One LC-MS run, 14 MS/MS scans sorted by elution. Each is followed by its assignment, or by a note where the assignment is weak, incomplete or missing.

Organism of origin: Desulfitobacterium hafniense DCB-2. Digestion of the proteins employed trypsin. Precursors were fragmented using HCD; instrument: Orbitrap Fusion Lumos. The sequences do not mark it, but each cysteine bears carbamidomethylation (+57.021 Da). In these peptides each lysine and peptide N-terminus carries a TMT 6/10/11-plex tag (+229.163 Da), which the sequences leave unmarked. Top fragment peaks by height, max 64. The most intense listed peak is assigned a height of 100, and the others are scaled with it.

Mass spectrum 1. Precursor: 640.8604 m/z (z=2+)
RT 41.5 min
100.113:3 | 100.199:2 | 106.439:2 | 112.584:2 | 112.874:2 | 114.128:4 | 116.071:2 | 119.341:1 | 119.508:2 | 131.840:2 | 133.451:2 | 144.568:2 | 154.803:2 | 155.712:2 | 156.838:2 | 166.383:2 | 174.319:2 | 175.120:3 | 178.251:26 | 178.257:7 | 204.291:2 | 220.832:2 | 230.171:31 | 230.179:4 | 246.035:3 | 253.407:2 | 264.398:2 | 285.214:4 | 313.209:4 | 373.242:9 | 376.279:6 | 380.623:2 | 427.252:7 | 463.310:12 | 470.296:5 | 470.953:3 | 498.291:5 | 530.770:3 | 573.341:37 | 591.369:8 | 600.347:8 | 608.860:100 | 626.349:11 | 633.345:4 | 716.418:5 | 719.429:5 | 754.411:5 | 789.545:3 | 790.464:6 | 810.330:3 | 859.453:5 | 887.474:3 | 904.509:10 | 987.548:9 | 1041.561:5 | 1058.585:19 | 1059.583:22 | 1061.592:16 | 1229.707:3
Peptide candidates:
1) M[+15.9949]NAQQSK (prob. 90%)
Formula: C47[13C]8H95N13[15N]2O17S; Monoisotopic mass: 1279.6960 Da; Precursor error: +8.0 ppm; Observed mass: 1279.706 Da
Peaks accounted for: y1 = 376.279, y2 = 463.310, y3 = 591.369, y4 = 719.429, y5 = 790.464, y6 = 904.509, b2-CH4SO = 427.252, b3-CH4SO = 498.291, b4-CH4SO = 626.349, b5-CH4SO = 754.411, parent-CH4SO++ = 608.860, whole tag = 230.171

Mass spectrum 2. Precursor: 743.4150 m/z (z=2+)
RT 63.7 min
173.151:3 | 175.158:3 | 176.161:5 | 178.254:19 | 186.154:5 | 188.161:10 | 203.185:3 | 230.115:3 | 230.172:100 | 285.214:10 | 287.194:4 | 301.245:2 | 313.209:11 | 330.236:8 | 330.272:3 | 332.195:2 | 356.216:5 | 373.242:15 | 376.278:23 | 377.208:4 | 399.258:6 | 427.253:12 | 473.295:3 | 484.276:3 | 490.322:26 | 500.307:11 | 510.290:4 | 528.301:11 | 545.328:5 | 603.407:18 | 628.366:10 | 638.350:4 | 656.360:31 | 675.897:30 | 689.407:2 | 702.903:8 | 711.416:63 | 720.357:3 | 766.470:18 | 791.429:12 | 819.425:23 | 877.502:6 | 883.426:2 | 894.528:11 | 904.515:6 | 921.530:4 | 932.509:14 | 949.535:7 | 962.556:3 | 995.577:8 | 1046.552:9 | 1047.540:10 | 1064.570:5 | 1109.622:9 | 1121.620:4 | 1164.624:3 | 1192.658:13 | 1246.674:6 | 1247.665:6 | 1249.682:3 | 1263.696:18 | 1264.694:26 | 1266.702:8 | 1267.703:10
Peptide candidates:
1) M[+15.9949]NTQYLNK (prob. 99%)
Formula: C59[13C]8H110N14[15N]2O19S; Monoisotopic mass: 1484.8063 Da; Precursor error: +6.2 ppm; Observed mass: 1484.815 Da
Peaks accounted for: y1 = 376.278, y2 = 490.322, y3 = 603.407, y4 = 766.470, y5 = 894.528, y6 = 995.577, y7 = 1109.622, b1 = 377.208, b4 = 720.357, b5 = 883.426, y2-NH3 = 473.295, y5-NH3 = 877.502, b2-CH4SO = 427.253, b3-CH4SO = 528.301, b4-CH4SO = 656.360, b5-CH4SO = 819.425, b6-CH4SO = 932.509, b7-CH4SO = 1046.552, parent-CH4SO++ = 711.416, whole tag = 230.172

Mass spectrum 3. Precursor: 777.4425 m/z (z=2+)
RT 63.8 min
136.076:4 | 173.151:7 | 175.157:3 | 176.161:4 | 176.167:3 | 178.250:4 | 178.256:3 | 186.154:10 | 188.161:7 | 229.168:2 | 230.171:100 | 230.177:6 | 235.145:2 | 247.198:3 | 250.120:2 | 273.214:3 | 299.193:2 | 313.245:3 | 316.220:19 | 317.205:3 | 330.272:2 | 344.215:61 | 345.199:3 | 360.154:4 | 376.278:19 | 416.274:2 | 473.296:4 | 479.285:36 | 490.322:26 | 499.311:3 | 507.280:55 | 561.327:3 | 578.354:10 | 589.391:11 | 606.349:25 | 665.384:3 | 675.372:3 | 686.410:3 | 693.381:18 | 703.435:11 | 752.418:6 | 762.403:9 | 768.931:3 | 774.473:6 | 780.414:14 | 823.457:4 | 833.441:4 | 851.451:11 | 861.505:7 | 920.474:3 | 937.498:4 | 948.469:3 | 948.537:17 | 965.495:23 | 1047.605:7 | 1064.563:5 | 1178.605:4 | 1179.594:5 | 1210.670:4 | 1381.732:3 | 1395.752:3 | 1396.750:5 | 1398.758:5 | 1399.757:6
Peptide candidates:
1) NYVSSANVNK (prob. 99%)
Formula: C62[13C]8H114N16[15N]2O21; Monoisotopic mass: 1552.8615 Da; Precursor error: +5.8 ppm; Observed mass: 1552.870 Da
Peaks accounted for: y1 = 376.278, y2 = 490.322, y3 = 589.391, y4 = 703.435, y5 = 774.473, y6 = 861.505, y7 = 948.537, y8 = 1047.605, y9 = 1210.670, b1 = 344.215, b2 = 507.280, b3 = 606.349, b4 = 693.381, b5 = 780.414, b6 = 851.451, b7 = 965.495, b8 = 1064.563, b9 = 1178.605, y2-NH3 = 473.296, y4-NH3 = 686.410, b4-H2O = 675.372, b5-H2O = 762.403, b6-H2O = 833.441, b7-NH3 = 948.469, a1 = 316.220, a2 = 479.285, a3 = 578.354, a4 = 665.384, a5 = 752.418, a6 = 823.457, a7 = 937.498, parent-NH3++ = 768.931, internal SSAN = 360.154, imm. Y = 136.076, whole tag = 230.171

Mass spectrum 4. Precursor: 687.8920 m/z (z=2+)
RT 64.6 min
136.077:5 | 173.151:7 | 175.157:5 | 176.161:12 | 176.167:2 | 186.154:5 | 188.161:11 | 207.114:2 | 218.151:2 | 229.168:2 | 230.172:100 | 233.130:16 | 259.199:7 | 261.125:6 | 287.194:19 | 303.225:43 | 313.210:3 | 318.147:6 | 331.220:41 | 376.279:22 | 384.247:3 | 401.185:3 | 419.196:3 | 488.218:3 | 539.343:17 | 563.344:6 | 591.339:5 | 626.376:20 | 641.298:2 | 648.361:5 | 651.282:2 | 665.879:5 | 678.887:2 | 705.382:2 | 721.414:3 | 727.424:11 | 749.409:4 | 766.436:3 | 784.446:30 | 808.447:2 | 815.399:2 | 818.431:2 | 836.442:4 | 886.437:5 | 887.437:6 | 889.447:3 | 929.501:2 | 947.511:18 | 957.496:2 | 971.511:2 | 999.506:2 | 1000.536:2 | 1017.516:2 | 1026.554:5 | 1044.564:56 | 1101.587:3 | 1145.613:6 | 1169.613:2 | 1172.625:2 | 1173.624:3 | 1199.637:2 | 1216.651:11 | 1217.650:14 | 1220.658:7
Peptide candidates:
1) TPYGTSYK (prob. 99%)
Formula: C58[13C]8H101N11[15N]2O18; Monoisotopic mass: 1373.7597 Da; Precursor error: +7.1 ppm; Observed mass: 1373.769 Da
Peaks accounted for: y1 = 376.279, y2 = 539.343, y3 = 626.376, y4 = 727.424, y5 = 784.446, y6 = 947.511, y7 = 1044.564, b1 = 331.220, b3 = 591.339, b4 = 648.361, b5 = 749.409, b6 = 836.442, b7 = 999.506, y5-H2O = 766.436, y6-H2O = 929.501, y7-H2O = 1026.554, b6-H2O = 818.431, a1 = 303.225, a3 = 563.344, a5 = 721.414, a6 = 808.447, a7 = 971.511, parent-H2O++ = 678.887, internal PY-CO = 233.130, internal PY = 261.125, internal PYG = 318.147, internal PYGT = 419.196, imm. Y = 136.077, whole tag = 230.172

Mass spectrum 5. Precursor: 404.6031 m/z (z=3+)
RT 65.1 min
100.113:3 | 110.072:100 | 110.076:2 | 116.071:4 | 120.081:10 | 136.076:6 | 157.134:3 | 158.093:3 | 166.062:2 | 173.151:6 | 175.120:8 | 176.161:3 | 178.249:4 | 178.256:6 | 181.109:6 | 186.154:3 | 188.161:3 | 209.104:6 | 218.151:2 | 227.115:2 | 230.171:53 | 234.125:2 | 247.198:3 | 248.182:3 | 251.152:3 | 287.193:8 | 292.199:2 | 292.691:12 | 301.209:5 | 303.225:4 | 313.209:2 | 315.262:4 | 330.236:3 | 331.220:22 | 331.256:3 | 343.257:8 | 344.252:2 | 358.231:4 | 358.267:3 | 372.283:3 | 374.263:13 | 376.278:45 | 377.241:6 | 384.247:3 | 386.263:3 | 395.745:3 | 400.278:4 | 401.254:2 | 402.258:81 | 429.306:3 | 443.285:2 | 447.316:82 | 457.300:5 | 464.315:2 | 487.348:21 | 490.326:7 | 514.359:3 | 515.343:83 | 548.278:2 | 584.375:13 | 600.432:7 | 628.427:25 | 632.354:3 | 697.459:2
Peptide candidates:
1) TALLHAK (prob. 95%)
Formula: C50[13C]8H100N12[15N]2O13; Monoisotopic mass: 1210.7803 Da; Precursor error: +5.9 ppm; Observed mass: 1210.787 Da
Peaks accounted for: y1 = 376.278, y2 = 447.316, y3 = 584.375, y3++ = 292.691, y4 = 697.459, b1 = 331.220, b2 = 402.258, b3 = 515.343, b4 = 628.427, y1-H2O = 358.267, y2-H2O = 429.306, b2-H2O = 384.247, a1 = 303.225, a2 = 374.263, a3 = 487.348, a4 = 600.432, internal HA-CO = 181.109, internal HA = 209.104, internal LH = 251.152, imm. H = 110.072, whole tag = 230.171

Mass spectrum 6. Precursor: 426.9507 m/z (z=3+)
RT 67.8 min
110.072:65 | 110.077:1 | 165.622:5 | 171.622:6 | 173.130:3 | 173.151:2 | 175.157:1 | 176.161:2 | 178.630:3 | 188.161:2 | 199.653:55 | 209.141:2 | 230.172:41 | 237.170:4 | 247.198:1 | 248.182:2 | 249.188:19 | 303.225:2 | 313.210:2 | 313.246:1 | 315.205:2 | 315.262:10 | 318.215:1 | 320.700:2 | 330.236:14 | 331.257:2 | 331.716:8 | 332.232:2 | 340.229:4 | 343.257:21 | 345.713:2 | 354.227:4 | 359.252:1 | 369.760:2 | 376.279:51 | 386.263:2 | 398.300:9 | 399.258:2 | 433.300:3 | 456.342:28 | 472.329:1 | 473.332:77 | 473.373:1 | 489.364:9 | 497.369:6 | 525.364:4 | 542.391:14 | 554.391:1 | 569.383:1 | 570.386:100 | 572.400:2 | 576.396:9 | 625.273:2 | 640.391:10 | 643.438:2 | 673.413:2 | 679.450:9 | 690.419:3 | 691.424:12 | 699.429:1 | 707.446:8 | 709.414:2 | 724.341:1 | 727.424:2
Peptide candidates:
1) IINHVPK (prob. 90%)
Formula: C54[13C]8H105N13[15N]2O13; Monoisotopic mass: 1277.8225 Da; Precursor error: +6.0 ppm; Observed mass: 1277.830 Da
Peaks accounted for: y1 = 376.279, y2 = 473.332, y2++ = 237.170, y3 = 572.400, b1 = 343.257, b2 = 456.342, b3 = 570.386, b4 = 707.446, b4++ = 354.227, y1-NH3 = 359.252, y3-H2O = 554.391, b4-NH3 = 690.419, b4-NH3++ = 345.713, a1 = 315.262, a3 = 542.391, a4 = 679.450, imm. H = 110.072, whole tag = 230.172

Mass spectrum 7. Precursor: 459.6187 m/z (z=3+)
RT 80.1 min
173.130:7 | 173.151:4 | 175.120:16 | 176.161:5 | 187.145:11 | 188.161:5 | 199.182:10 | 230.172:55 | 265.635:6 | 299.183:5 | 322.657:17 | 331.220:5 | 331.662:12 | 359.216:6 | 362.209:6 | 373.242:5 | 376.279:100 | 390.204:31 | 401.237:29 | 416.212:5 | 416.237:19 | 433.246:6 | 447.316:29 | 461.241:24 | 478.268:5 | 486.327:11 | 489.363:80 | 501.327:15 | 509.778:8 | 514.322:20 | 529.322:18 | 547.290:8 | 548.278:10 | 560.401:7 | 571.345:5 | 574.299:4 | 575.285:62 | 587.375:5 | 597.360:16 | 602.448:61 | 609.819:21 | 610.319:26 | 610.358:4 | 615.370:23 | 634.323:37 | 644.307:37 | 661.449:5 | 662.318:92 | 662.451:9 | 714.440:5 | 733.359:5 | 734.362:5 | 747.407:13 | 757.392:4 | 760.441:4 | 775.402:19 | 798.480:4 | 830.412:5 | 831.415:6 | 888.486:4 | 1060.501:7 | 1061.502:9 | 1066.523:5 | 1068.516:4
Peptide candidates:
1) CANSILIK (prob. 99%)
Formula: C55[13C]8H111N13[15N]2O16S; Monoisotopic mass: 1375.8263 Da; Precursor error: +5.8 ppm; Observed mass: 1375.834 Da
Peaks accounted for: y1 = 376.279, y2 = 489.363, y3 = 602.448, b1 = 390.204, b2 = 461.241, b3 = 575.285, b4 = 662.318, b5 = 775.402, b6 = 888.486, b4-H2O = 644.307, b5-H2O = 757.392, a1 = 362.209, a2 = 433.246, a3 = 547.290, a4 = 634.323, a5 = 747.407, whole tag = 230.172

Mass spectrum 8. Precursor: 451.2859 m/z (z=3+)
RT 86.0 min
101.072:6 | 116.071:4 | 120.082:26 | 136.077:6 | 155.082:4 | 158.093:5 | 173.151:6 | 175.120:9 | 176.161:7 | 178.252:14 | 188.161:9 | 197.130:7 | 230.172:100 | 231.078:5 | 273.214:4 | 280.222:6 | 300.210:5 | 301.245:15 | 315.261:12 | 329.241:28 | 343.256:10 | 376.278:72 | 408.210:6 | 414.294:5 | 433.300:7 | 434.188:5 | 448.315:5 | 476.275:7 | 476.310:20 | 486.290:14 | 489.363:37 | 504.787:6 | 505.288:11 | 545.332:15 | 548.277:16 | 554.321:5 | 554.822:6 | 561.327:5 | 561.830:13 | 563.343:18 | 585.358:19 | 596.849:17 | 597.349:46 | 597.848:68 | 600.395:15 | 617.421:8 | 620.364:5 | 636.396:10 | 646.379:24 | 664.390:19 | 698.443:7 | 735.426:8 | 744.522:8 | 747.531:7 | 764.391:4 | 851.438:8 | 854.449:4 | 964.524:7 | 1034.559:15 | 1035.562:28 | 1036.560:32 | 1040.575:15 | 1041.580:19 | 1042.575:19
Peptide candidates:
1) VFSTAQLK (prob. 99%)
Formula: C57[13C]8H108N12[15N]2O16; Monoisotopic mass: 1350.8277 Da; Precursor error: +6.0 ppm; Observed mass: 1350.836 Da
Peaks accounted for: y1 = 376.278, y2 = 489.363, y3 = 617.421, b1 = 329.241, b2 = 476.310, b3 = 563.343, b4 = 664.390, b5 = 735.426, y3-NH3 = 600.395, b3-H2O = 545.332, b4-H2O = 646.379, a1 = 301.245, a2 = 448.315, a4 = 636.396, imm. Q = 101.072, imm. F = 120.082, whole tag = 230.172

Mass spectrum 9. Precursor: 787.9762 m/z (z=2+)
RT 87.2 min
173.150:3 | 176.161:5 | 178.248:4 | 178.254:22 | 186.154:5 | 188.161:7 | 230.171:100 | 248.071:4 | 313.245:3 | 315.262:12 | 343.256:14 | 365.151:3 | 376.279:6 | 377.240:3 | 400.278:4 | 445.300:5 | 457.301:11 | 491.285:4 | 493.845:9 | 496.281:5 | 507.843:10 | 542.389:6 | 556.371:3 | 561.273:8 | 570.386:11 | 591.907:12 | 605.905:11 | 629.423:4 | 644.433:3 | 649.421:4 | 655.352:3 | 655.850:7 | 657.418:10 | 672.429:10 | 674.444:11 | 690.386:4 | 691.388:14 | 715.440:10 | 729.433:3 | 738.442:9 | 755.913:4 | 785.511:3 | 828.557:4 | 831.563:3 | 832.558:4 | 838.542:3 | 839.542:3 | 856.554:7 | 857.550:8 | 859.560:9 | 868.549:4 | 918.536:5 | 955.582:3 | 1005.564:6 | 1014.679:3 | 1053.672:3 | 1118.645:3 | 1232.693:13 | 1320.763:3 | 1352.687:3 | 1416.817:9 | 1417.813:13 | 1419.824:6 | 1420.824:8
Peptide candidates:
1) IGGLSKPVSCV (prob. 99%)
Formula: C64[13C]8H125N15[15N]2O19S; Monoisotopic mass: 1573.9267 Da; Precursor error: +7.0 ppm; Observed mass: 1573.938 Da
Peaks accounted for: y3 = 365.151, y5 = 561.273, y6 = 918.536, y7 = 1005.564, y8 = 1118.645, y10 = 1232.693, b1 = 343.256, b2 = 400.278, b3 = 457.301, b4 = 570.386, b5 = 657.418, b6 = 1014.679, b6++ = 507.843, b7++ = 556.371, b8++ = 605.905, b9++ = 649.421, b10++ = 729.433, a1 = 315.262, a4 = 542.389, a5 = 629.423, whole tag = 230.171

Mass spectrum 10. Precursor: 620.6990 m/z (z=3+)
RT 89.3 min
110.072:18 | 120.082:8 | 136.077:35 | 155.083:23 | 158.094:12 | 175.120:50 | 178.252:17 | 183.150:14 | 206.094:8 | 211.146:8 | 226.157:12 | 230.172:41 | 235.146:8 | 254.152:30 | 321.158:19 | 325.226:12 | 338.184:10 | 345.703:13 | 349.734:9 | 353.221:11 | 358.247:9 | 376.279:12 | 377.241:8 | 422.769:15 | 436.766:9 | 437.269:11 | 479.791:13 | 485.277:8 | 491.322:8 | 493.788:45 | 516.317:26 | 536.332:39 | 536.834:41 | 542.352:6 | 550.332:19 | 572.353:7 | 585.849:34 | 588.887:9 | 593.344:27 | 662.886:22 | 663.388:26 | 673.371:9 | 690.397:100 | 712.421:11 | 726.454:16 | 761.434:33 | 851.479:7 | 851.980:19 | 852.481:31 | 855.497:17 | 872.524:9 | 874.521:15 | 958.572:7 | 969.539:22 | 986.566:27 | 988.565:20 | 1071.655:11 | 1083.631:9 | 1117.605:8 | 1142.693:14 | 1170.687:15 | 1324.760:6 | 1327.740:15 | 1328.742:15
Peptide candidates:
1) FRPIENIAPGVVYR (prob. 99%)
Formula: C84[13C]4H139N22[15N]O21; Monoisotopic mass: 1859.0620 Da; Precursor error: +7.1 ppm; Observed mass: 1859.075 Da
Peaks accounted for: y1 = 175.120, y2 = 338.184, y5 = 593.344, y6 = 690.397, y6++ = 345.703, y7 = 761.434, y8 = 874.521, y9 = 988.565, y10 = 1117.605, y12 = 1327.740, b1 = 377.241, b5 = 872.524, b5++ = 436.766, b6 = 986.566, b6++ = 493.788, b7++ = 550.332, b8 = 1170.687, b8++ = 585.849, b10 = 1324.760, b10++ = 662.886, b11++ = 712.421, y1-NH3 = 158.094, y2-NH3 = 321.158, y6-NH3 = 673.371, b2-NH3 = 516.317, b4-NH3 = 726.454, b5-NH3 = 855.497, b6-NH3 = 969.539, b6-NH3++ = 485.277, a6 = 958.572, a8 = 1142.693, internal PG = 155.083, internal PI-CO = 183.150, internal PI = 211.146, internal PGV = 254.152, internal PGVV = 353.221, imm. F = 120.082, imm. Y = 136.077, whole tag = 230.172, b10++ 13C = 663.388, y12 13C = 1328.742

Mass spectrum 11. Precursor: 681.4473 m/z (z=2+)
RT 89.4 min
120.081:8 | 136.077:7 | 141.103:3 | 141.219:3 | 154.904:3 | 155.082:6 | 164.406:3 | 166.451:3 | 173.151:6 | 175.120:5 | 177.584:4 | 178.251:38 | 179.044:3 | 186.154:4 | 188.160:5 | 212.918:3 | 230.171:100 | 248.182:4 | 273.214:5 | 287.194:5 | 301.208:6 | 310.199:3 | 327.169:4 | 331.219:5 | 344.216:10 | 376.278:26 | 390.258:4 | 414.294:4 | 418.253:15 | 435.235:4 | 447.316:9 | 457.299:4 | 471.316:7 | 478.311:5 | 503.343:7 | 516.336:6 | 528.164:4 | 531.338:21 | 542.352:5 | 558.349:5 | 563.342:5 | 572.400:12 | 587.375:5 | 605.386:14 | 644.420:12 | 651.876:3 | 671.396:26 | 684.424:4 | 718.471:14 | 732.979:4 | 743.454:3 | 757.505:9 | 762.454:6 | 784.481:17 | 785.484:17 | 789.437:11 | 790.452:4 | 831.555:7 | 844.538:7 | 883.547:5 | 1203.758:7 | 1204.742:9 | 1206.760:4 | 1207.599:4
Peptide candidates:
1) TSLILSAAK (prob. 99%)
Formula: C56[13C]8H114N12[15N]2O17; Monoisotopic mass: 1360.8695 Da; Precursor error: +7.7 ppm; Observed mass: 1360.880 Da
Peaks accounted for: y1 = 376.278, y2 = 447.316, y4 = 605.386, y5 = 718.471, y6 = 831.555, y8++ = 516.336, b1 = 331.219, b2 = 418.253, b3 = 531.338, b4 = 644.420, b5 = 757.505, b6 = 844.538, y4-H2O = 587.375, a2 = 390.258, a3 = 503.343, whole tag = 230.171

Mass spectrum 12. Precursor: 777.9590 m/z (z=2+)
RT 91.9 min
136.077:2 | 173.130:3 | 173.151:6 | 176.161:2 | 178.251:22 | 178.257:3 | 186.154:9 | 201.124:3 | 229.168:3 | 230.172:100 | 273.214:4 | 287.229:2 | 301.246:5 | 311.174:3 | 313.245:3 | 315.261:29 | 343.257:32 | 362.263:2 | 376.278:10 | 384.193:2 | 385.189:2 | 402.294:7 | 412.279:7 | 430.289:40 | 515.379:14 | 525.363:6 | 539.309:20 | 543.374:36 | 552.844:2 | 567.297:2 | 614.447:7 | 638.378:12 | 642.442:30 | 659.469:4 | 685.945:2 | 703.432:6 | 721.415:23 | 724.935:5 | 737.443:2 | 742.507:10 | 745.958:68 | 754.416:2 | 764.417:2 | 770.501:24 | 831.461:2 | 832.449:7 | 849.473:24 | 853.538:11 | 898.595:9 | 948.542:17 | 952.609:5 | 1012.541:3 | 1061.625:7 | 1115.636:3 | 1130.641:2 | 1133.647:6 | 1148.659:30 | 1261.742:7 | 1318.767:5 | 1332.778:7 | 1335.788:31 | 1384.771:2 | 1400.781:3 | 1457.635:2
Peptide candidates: no confident match
Observed mass: 1553.903 Da

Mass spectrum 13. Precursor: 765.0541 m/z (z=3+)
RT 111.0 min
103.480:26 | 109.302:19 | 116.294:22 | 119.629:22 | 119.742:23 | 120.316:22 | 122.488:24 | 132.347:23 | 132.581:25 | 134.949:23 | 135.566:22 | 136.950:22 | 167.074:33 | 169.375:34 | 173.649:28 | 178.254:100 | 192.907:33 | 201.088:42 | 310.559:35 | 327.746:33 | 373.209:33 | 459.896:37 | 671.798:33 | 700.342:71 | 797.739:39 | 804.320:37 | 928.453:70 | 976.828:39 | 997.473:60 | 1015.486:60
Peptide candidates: none found
Observed mass: 2292.140 Da

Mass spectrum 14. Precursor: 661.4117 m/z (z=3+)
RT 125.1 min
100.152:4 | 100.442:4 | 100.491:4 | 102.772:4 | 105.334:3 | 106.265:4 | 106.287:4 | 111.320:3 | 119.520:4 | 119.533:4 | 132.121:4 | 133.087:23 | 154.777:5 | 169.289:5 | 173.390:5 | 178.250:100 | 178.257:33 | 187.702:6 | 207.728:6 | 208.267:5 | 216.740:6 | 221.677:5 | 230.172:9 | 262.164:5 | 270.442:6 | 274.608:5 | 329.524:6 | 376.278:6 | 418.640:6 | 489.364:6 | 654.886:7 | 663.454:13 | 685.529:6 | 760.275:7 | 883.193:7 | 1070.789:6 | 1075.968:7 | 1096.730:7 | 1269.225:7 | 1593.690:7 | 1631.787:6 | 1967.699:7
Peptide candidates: unidentified
Observed mass: 1981.213 Da